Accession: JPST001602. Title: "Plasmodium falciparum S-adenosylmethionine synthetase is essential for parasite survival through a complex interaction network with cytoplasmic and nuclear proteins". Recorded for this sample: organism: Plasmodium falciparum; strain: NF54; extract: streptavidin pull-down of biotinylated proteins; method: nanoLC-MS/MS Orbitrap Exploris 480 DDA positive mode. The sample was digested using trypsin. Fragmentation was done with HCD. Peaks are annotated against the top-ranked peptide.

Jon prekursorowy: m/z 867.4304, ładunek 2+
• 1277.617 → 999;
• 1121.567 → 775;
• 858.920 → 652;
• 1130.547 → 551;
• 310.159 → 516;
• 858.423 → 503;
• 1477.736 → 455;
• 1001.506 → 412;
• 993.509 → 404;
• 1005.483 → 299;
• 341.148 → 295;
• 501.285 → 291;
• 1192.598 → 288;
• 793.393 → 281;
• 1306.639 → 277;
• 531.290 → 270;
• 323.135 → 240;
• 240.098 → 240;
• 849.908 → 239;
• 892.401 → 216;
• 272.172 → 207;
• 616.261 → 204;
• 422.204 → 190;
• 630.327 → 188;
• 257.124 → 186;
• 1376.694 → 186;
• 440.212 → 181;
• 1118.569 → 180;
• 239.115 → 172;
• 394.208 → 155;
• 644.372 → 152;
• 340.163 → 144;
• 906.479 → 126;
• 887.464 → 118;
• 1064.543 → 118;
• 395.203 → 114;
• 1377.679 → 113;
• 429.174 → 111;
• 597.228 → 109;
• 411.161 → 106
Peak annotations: 272.172: y2 +PR, 531.290: y5 +SAT, 644.372: y6 +I, 887.464: y8 +NE, 1001.506: y9 +N, 1130.547: y10 +E, 1277.617: y11 +F, 1376.694: y12 +V, 1477.736: y13 +T, 257.124: b2 +QQ, 239.115: b2-18, 240.098: b2-17, 340.163: b3-18, 341.148: b3-17, 440.212: b4-17, 858.423: parent-18^2, 858.920: parent-17^2
Top candidate: QQTVFENNEISATPR
Reliability: 99%
Theoretical neutral mass: 1732.8380 Da
Observed mass: 1732.846 Da